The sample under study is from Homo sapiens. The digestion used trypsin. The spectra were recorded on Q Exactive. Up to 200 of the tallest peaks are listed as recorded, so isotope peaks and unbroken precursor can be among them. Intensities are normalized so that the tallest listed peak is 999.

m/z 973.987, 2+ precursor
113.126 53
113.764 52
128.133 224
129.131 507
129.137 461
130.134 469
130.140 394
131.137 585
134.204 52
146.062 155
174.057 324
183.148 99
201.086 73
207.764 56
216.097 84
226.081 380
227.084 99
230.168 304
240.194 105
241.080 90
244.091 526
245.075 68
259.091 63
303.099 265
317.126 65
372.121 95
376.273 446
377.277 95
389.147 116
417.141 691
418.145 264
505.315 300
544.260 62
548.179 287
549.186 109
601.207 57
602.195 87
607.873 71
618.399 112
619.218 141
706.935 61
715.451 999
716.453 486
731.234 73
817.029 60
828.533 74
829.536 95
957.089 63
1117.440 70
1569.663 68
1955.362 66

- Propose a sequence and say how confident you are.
  (+42.01)-MENMAEEELLPLEK(+229.16) (very high)

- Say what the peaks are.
  376.273 y1 | 505.315 y2 | 618.399 y3 | 715.451 y4 | 828.533 y5 | 174.057 b1 | 303.099 b2 | 417.141 b3 | 548.179 b4 | 619.218 b5 | 601.207 b5-18 | 602.195 b5-17 | 731.234 b6-17 | 146.062 a1 | 389.147 a3 | 201.086 internal AE | 216.097 internal EN-28 | 226.081 internal EN-18 | 241.080 internal EE-18 | 244.091 internal EN | 259.091 internal EE | 317.126 internal NMA | 230.168 intact tag | 128.133 reporter ion | 129.131 reporter ion | 129.137 reporter ion | 130.134 reporter ion | 130.140 reporter ion | 131.137 reporter ion | 227.084 internal EN-18+i | 377.277 y1+i | 418.145 b3+i | 549.186 b4+i | 716.453 y4+i

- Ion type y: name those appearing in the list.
  y1, y2, y3, y4 and y5.